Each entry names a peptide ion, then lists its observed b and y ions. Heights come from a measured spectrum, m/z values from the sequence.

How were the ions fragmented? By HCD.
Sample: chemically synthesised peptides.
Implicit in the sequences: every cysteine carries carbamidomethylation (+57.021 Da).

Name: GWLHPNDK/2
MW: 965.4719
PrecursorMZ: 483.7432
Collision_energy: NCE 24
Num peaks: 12
147.113 23 y1
244.108 82 b2
357.192 17 b3
362.193 42 y6^2
376.183 14 y3
455.233 6 y7^2
473.235 100 y4
494.251 30 b4
610.294 67 y5
705.347 6 b6
723.378 51 y6
820.374 19 b7

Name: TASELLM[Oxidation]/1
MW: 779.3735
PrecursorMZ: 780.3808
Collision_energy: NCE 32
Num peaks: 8
166.053 90 y1
173.092 18 b2
260.124 9 b3
279.137 100 y2
389.167 48 b4
392.221 18 y3
502.251 36 b5
615.335 10 b6

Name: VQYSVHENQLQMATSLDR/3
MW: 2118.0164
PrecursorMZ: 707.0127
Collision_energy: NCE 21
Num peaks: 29
175.119 5 y1
228.134 47 b2
290.146 2 y2
391.198 5 b3
397.197 2 y7^2
403.230 7 y3
461.227 9 y8^2
490.262 16 y4
517.769 5 y9^2
543.254 40 b9^2
591.310 42 y5
599.796 30 b10^2
662.347 49 y6
663.826 67 b11^2
729.346 26 b12^2
764.864 19 b13^2
771.870 5 y13^2
793.387 63 y7
815.388 7 b14^2
821.404 2 y14^2
864.920 16 y15^2
921.446 42 y8
946.452 100 y16^2
957.442 2 b8
1010.481 5 y17^2
1034.530 7 y9
1085.501 12 b9
1198.585 12 b10
1326.644 5 b11